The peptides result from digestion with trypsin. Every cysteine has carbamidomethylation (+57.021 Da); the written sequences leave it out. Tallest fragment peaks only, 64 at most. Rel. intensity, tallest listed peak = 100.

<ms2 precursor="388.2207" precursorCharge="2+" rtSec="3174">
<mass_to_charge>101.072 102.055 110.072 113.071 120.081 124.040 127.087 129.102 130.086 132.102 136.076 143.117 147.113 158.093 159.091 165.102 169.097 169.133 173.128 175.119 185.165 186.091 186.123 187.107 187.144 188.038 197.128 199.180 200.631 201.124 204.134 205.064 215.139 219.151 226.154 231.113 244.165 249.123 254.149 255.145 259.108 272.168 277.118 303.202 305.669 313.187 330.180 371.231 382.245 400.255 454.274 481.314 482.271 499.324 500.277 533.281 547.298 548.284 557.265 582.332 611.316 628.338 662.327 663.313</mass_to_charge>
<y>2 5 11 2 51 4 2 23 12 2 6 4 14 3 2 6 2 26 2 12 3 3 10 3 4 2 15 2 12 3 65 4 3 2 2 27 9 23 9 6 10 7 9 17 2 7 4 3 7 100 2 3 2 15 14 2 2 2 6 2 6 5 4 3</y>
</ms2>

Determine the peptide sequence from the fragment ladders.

The 2+ precursor at m/z 388.2207 corresponds to a neutral mass of 774.427 Da.

The y ladder begins at 19.018 (water plus a proton) and is read from the C-terminus:
y1 147.113: +128.095 = K
y2 204.134: +57.021 = G
y3 303.202: +99.068 = V
y4 400.255: +97.053 = P
y5 499.324: +99.069 = V
The gap from the last y ion to the whole peptide (MH+) is 276.11, which corresponds to a gap that could be E + F

Putting the steps together: <gap 276.11>VPVGK. This is not a full sequence.

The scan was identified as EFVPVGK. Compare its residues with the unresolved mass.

276.11 Da is EF, whose residues add up to 276.111.
Its calculated mass is 774.428 Da, and the precursor gives 774.427.

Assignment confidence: 0.98
What each peak is: 102.06 [a1], 120.08 [immonium F], 129.10 [y1-H2O], 130.09 [y1-NH3], 147.11 [y1], 169.13 [VP-CO internal], 186.12 [y2-H2O], 187.11 [y2-NH3], 197.13 [VP internal], 200.63 [y4^2], 204.13 [y2], 249.12 [a2], 254.15 [PVG internal], 259.11 [b2-H2O], 277.12 [b2], 303.20 [y3], 382.25 [y4-H2O], 400.26 [y4], 499.32 [y5], 611.32 [b6-H2O]